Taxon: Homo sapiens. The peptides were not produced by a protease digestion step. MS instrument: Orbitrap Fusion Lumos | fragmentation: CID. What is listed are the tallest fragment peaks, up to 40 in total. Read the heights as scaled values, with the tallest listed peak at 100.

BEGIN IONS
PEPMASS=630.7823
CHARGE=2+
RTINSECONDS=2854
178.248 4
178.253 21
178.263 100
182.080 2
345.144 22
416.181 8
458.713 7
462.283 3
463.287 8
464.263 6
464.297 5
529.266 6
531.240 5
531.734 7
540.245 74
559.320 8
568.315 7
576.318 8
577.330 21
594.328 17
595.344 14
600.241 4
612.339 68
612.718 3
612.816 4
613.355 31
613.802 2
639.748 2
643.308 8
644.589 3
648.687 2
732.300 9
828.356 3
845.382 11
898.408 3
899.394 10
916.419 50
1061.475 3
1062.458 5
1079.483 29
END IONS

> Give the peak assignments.
182.080 -> y1, 345.144 -> y2, 416.181 -> y3, 529.266 -> y4, 600.241 -> b5-H2O, 643.308 -> y5, 732.300 -> b6, 828.356 -> b7-NH3, 845.382 -> b7, 898.408 -> b8-H2O, 899.394 -> b8-NH3, 916.419 -> b8, 1061.475 -> b9-H2O, 1062.458 -> b9-NH3, 1079.483 -> b9

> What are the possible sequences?
1) EVM(+15.99)NQNLAYY: 99%

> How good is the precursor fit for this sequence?
From the calculated m/z, 630.7819, an error of +0.6 ppm follows.

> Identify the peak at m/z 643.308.
m/z 643.308 represents y5, namely the last 5 residues (NLAYY), charge 1+.

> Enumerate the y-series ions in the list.
y1, y2, y3, y4 and y5.